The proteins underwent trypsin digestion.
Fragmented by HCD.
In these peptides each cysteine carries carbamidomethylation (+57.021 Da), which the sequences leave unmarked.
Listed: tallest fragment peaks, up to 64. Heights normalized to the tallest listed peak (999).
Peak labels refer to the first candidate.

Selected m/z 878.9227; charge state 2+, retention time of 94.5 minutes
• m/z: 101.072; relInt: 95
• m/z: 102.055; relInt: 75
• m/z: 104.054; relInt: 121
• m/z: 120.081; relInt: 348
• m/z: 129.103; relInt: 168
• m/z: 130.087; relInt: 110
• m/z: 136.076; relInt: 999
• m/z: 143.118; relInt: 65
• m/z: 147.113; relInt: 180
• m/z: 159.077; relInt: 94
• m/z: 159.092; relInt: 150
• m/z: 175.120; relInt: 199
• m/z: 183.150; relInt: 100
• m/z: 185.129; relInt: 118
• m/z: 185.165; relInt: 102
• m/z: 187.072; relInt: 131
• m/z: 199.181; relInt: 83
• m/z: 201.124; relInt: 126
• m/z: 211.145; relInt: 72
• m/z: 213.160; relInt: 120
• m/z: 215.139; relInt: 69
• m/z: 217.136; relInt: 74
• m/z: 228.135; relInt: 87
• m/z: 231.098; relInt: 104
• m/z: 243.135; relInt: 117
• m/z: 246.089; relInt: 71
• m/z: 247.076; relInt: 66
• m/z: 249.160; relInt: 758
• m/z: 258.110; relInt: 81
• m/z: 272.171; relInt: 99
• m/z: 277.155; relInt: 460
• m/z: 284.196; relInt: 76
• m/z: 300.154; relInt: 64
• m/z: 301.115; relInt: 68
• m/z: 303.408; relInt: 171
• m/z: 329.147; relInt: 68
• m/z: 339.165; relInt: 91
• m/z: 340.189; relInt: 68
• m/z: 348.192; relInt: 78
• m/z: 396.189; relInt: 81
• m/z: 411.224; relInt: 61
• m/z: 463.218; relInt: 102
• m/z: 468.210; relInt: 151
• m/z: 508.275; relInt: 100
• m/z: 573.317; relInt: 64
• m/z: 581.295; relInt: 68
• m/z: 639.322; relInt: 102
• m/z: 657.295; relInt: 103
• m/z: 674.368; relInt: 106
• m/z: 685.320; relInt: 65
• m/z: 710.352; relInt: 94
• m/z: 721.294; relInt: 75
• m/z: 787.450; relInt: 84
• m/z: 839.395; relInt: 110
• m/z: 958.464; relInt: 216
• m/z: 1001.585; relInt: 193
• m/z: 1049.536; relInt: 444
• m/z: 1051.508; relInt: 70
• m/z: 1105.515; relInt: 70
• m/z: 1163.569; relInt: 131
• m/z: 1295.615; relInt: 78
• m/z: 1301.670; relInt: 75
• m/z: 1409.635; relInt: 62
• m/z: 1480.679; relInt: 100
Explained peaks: 102.055 imm(E), 104.054 imm(M), 120.081 imm(F), 129.103 y1-H2O, 130.087 y1-NH3, 136.076 imm(Y), 147.113 y1, 159.077 AD-CO internal, 183.150 PI-CO internal, 185.129 LA internal, 187.072 AD internal, 211.145 PI internal, 215.139 IE-CO internal, 243.135 IE internal, 246.089 MN internal, 247.076 DM internal, 249.160 a2, 277.155 b2, 300.154 LAD internal, 340.189 PIE internal, 348.192 b3, 411.224 PIEA internal, 463.218 b4, 508.275 y4, 639.322 y5, 657.295 PIEAMD internal, 710.352 y6, 839.395 y7, 1049.536 y9, 1163.569 y10, 1409.635 y12, 1480.679 y13
Peptide: YLADMNPIEAMDFVK
Confidence: confident
Calculated mass: 1755.8212 Da; Precursor mass error: +5.5 ppm; Bond coverage: 10 of 14; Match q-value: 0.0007; Observed mass: 1755.831 Da